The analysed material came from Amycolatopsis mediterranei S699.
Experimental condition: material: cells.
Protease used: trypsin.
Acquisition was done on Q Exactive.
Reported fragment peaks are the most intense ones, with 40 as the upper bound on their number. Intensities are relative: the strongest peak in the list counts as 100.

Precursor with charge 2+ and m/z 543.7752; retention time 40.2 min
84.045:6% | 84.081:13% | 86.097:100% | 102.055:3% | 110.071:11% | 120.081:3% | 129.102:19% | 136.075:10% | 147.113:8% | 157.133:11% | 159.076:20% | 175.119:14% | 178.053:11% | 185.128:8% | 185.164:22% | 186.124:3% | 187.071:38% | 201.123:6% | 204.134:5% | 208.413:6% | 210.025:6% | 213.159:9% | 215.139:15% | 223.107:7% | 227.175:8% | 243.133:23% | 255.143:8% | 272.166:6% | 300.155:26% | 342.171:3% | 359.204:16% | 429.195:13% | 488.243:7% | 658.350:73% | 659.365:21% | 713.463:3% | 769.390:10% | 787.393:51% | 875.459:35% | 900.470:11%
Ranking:
  DALELGESPR [very strong]
PTMs: none
Precursor error: +0.5 ppm
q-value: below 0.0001
Protein match: Carboxymuconolactone decarboxylase (RAM_08035, A0A9R0NT13)
Protein's organism: Amycolatopsis mediterranei
Marked peaks:
84.045:6% imm E-H2O | 84.081:13% ? | 86.097:100% imm L/I | 102.055:3% imm E | 110.071:11% ? | 120.081:3% ? | 129.102:19% ? | 136.075:10% ? | 147.113:8% ? | 157.133:11% int AL-CO | 159.076:20% a2 | 175.119:14% y1 | 178.053:11% ? | 185.128:8% int AL | 185.164:22% ? | 186.124:3% ? | 187.071:38% b2 | 201.123:6% ? | 204.134:5% ? | 208.413:6% ? | 210.025:6% ? | 213.159:9% ? | 215.139:15% int LE-CO | 223.107:7% ? | 227.175:8% ? | 243.133:23% int LE | 255.143:8% y2-NH3 | 272.166:6% ? | 300.155:26% b3 | 342.171:3% ? | 359.204:16% y3 | 429.195:13% b4 | 488.243:7% y4 | 658.350:73% y6 | 659.365:21% ? | 713.463:3% ? | 769.390:10% y7-H2O | 787.393:51% y7 | 875.459:35% ? | 900.470:11% y8